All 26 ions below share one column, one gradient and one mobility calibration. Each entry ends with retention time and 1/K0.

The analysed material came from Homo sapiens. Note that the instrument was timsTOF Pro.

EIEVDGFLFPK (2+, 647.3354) RT 81.0 min; 1/K0 = 0.956
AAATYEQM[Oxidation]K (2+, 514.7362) RT 7.6 min; 1/K0 = 0.837
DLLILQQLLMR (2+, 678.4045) RT 105.6 min; 1/K0 = 0.983
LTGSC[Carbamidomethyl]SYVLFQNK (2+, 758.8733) RT 52.7 min; 1/K0 = 1.034
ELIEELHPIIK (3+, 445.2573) RT 60.1 min; 1/K0 = 0.797
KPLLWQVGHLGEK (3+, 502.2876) RT 47.5 min; 1/K0 = 0.828
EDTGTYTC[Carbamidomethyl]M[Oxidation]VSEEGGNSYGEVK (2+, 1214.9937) RT 43.1 min; 1/K0 = 1.235
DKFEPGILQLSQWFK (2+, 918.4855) RT 94.8 min; 1/K0 = 1.121
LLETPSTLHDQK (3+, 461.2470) RT 32.5 min; 1/K0 = 0.804
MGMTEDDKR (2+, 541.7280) RT 12.5 min; 1/K0 = 0.862
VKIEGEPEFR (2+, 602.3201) RT 36.0 min; 1/K0 = 0.938
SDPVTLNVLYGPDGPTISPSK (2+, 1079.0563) RT 76.5 min; 1/K0 = 1.271
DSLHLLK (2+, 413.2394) RT 34.4 min; 1/K0 = 0.791
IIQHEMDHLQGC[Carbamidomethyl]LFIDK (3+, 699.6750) RT 55.5 min; 1/K0 = 0.922
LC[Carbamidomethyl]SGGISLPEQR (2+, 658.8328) RT 44.8 min; 1/K0 = 0.953
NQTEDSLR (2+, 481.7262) RT 13.3 min; 1/K0 = 0.845
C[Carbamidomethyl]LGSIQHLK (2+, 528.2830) RT 25.7 min; 1/K0 = 0.892
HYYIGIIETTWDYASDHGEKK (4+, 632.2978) RT 67.2 min; 1/K0 = 0.877
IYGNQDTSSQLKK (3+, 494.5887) RT 21.4 min; 1/K0 = 0.794
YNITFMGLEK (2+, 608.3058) RT 66.8 min; 1/K0 = 0.937
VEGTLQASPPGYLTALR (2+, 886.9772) RT 66.8 min; 1/K0 = 1.134
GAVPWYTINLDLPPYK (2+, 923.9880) RT 93.1 min; 1/K0 = 1.122
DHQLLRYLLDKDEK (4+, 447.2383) RT 41.0 min; 1/K0 = 0.768
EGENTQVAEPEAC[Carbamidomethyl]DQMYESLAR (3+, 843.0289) RT 58.5 min; 1/K0 = 0.953
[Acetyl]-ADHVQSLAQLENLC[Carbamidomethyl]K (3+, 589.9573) RT 67.2 min; 1/K0 = 0.896
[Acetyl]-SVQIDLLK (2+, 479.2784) RT 59.3 min; 1/K0 = 0.863